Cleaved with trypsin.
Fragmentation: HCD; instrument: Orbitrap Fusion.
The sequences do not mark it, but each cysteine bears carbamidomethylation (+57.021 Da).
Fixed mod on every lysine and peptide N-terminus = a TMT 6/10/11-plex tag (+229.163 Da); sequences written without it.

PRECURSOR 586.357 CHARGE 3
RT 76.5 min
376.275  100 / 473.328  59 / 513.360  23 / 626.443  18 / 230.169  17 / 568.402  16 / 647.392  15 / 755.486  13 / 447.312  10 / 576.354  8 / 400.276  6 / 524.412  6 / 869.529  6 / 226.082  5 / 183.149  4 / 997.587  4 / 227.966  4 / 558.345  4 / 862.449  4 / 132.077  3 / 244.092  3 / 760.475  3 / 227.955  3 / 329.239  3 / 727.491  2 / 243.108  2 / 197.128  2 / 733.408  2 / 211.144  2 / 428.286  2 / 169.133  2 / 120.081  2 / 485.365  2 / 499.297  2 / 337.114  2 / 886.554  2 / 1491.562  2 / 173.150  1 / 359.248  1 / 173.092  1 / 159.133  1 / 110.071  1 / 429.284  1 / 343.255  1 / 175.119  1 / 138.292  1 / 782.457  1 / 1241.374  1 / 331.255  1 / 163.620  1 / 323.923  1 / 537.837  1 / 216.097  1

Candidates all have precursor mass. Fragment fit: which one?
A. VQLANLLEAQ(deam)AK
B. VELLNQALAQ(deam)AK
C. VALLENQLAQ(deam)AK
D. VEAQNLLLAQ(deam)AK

Option: C; peptide: VALLENQLAQ(deam)AK. Matching the b and y ions to the spectrum gives 5 for A, 7 for B, 12 for C and 7 for D.

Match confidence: 99%
Identified fragments: int EN-CO at 216.097, int EN-H2O at 226.082, intact tag at 230.169, int NQ at 243.108, int EN at 244.092, b1 at 329.239, y1-NH3 at 359.248, y1 at 376.275, b2 at 400.276, y2 at 447.312, a3 at 485.365, b3 at 513.360, y3-H2O at 558.345, y3 at 576.354, b4 at 626.443, y4 at 647.392, a5 at 727.491, b5 at 755.486, y5 at 760.475, b6 at 869.529, b7 at 997.587